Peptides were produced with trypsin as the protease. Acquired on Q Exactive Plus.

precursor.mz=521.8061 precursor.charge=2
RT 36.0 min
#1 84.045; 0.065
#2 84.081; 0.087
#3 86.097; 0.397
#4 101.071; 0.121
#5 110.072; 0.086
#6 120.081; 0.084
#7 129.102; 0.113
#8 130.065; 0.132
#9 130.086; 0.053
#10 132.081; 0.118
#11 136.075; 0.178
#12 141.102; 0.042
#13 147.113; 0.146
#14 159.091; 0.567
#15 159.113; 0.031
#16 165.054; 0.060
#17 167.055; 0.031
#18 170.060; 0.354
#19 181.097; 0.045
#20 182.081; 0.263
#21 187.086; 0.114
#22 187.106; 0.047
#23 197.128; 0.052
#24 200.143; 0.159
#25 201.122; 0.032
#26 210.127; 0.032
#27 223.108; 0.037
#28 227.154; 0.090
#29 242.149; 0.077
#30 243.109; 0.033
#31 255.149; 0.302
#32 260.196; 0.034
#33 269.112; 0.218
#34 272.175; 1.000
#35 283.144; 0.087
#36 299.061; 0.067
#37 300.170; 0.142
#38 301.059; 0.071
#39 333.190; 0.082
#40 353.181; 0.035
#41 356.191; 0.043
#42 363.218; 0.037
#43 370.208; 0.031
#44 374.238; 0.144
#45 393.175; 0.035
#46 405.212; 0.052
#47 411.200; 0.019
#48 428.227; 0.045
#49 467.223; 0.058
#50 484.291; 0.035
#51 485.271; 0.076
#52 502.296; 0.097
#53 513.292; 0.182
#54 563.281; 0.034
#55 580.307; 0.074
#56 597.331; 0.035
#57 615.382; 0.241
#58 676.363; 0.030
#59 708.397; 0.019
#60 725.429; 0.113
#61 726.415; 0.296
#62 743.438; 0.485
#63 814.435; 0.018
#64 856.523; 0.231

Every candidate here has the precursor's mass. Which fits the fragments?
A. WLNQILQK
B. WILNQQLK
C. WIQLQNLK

The answer is C, WIQLQNLK. Matched b and y ions: 4 for A, 5 for B and 9 for C.

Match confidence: 99%
What each peak is: immonium Q-NH3 (84.045) | immonium K-NH3 (84.081) | immonium L/I (86.097) | immonium Q (101.071) | y1-H2O (129.102) | y1-NH3 (130.086) | y1 (147.113) | immonium W (159.091) | int. IQ (242.149) | int. QN (243.109) | y2 (260.196) | a2 (272.175) | b2 (300.170) | int. LQN (356.191) | int. QLQ (370.208) | y3 (374.238) | b3-NH3 (411.200) | b3 (428.227) | y4-NH3 (485.271) | y4 (502.296) | precursor-NH3++ (513.292) | y5 (615.382) | y6-NH3 (726.415) | y6 (743.438) | y7 (856.523)